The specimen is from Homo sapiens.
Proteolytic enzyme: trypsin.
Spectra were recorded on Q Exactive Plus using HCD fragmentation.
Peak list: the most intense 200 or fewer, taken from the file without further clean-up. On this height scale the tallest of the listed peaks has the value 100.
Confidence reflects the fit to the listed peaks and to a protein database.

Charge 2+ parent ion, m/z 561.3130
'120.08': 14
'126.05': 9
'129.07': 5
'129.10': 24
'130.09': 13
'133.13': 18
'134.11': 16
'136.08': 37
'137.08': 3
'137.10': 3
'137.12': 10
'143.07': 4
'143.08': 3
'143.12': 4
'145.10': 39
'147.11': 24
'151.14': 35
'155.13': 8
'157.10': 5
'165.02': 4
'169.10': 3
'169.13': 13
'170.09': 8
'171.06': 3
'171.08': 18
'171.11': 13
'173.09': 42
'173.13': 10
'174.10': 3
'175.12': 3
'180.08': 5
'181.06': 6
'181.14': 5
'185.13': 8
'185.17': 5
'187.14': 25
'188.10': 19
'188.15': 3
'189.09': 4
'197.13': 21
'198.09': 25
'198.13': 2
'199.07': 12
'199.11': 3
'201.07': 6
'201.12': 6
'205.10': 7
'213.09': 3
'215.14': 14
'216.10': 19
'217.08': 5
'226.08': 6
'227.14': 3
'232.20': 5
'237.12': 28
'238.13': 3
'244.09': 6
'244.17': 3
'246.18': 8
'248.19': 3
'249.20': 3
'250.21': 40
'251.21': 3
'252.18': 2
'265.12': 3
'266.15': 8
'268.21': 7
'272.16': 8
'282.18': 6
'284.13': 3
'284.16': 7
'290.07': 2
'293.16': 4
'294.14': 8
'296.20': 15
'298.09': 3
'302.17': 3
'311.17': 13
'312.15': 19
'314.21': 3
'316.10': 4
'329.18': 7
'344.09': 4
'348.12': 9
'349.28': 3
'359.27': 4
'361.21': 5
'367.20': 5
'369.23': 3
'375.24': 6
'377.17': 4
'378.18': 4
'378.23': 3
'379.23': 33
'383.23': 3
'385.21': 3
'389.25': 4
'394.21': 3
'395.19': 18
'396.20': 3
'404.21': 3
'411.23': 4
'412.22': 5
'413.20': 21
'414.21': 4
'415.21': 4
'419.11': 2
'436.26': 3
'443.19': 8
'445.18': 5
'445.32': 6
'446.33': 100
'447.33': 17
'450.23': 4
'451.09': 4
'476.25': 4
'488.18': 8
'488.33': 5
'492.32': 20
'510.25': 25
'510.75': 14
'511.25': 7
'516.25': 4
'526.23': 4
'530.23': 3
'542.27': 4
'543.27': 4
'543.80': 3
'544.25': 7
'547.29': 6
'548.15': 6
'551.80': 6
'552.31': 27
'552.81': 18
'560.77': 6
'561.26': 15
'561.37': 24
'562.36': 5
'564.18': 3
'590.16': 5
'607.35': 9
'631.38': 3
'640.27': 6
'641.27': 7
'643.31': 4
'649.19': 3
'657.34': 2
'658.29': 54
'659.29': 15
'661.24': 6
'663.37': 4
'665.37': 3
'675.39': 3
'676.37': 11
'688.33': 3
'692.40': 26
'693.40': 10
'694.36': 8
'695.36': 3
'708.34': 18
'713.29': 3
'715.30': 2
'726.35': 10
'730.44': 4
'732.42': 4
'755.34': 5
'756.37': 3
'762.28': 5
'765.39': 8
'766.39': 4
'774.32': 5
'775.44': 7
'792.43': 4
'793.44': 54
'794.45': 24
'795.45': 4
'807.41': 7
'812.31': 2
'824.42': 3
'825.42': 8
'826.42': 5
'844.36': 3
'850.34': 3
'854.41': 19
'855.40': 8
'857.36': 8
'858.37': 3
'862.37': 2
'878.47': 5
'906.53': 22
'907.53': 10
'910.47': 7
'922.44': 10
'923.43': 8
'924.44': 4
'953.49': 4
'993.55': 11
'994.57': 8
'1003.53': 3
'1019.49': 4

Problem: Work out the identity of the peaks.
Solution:
151.14  y1 +K[+4.0251]
250.21  y2 +V
349.28  y3 +V
446.33  y4 +P
692.40  y6 +MD
793.44  y7 +T
906.53  y8 +L
216.10  b2 +QS
329.18  b3 +L
133.13  y1-H2O
134.11  y1-NH3
232.20  y2-H2O
775.44  y7-H2O
198.09  b2-H2O
199.07  b2-NH3
311.17  b3-H2O
312.15  b3-NH3
412.22  b4-H2O
413.20  b4-NH3
658.29  b6-H2O
755.34  b7-H2O
854.41  b8-H2O
188.10  a2
552.31  precursor-H2O 2+
169.13  int(PV-CO)
173.13  int(SL-CO)
187.14  int(LT-CO)
197.13  int(PV)
201.12  int(SL)
213.09  int(DP)
215.14  int(LT)
284.16  int(SLT-H2O)
296.20  int(PVV)
302.17  int(SLT)
348.12  int(TMD)
411.23  int(DPVV)
443.19  int(MDPV)
445.18  int(TMDP)
188.15  int(LT-CO) isotope
198.13  int(PV) isotope
251.21  y2 isotope
414.21  b4-NH3 isotope
447.33  y4 isotope
552.81  precursor-H2O 2+ isotope
659.29  b6-H2O isotope
693.40  y6 isotope
794.45  y7 isotope
795.45  y7 2nd isotope
907.53  y8 isotope

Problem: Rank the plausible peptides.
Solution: QSLTMDPVVK[+4.0251], probability 99%

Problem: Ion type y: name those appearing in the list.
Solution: y1, y2, y3, y4, y6, y7 and y8.